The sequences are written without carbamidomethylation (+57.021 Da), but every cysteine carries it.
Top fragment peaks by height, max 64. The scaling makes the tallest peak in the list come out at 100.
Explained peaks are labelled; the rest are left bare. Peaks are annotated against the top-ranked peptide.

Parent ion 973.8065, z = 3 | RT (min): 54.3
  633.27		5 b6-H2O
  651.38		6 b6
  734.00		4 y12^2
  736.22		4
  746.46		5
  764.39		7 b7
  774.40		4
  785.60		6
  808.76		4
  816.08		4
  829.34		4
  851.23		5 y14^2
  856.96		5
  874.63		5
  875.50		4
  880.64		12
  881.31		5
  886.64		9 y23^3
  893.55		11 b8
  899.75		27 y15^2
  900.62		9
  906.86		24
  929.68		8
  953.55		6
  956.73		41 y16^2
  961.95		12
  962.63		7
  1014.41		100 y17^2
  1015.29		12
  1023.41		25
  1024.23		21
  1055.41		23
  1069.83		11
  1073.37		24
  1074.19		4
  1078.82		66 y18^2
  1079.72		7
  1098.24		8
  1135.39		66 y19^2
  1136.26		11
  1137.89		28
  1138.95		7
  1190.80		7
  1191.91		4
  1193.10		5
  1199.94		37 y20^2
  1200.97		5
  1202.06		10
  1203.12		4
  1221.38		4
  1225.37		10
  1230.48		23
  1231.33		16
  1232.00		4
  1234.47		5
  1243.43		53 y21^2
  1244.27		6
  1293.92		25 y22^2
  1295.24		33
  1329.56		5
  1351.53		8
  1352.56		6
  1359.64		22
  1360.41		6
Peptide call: DFATSELEDNPAYQYAVVRNVLYNK
Probability correct: 0.99
Modified residues: none
Formula: C131H195N33O43
Precursor mass error: -3.8 ppm
Intensity explained: 48%
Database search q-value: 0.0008
Protein: Glucose-6-phosphate isomerase (pgi, P80860)
Organism: Bacillus subtilis
Observed mass: 2918.398 Da

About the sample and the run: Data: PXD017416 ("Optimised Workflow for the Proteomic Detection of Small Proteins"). Sample from Bacillus subtilis subsp. subtilis str. 168. Digestion protease: trypsin. Fragmentation by CID. MS2 resolution: low (0.5 m/z tolerance).